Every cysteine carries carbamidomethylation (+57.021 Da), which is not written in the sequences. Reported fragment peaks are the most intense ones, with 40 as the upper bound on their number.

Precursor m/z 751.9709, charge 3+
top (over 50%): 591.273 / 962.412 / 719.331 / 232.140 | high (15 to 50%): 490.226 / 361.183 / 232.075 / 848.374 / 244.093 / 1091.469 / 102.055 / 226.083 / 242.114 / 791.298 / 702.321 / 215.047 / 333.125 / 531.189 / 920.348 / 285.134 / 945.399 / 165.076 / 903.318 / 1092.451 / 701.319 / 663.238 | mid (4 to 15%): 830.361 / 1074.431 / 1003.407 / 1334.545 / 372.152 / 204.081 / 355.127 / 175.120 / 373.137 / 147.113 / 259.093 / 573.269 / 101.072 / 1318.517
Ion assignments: 175.120 (y1), 232.140 (y2), 361.183 (y3), 490.226 (y4), 591.273 (y5), 719.331 (y6), 848.374 (y7), 962.412 (y8), 1091.469 (y9), 1334.545 (y11), 232.075 (b2), 333.125 (b3), 663.238 (b6), 791.298 (b7), 920.348 (b8), 701.319 (y6-H2O), 830.361 (y7-H2O), 945.399 (y8-NH3), 1074.431 (y9-NH3), 531.189 (b5-H2O), 903.318 (b8-NH3), 204.081 (a2), 226.083 (int. EN-H2O), 244.093 (int. EN), 259.093 (int. EE), 355.127 (int. ENE-H2O), 372.152 (int. ENQ), 373.137 (int. ENE), 101.072 (imm(Q)), 102.055 (imm(E))
Top hit: ACTSENQENEENEQTEEGR (90%)
Modifications: only the fixed ones
Elemental formula: C84H132N28O43S
Monoisotopic mass: 2252.8724 Da
Error: +8.2 ppm
Explained intensity: 85%
Bonds covered: 14 of 18
Residues the ladder does not order: A1-C2, S4-N6, N9-E10

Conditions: Taxon: Homo sapiens. Sample conditions: material: prostate tissue, FFPE radical prostatectomy; extract: whole cell protein extract, FASP digest; method: super-SILAC spike-in, SAX fractionation, Q Exactive. Digest: trypsin. Method used for fragmentation: HCD.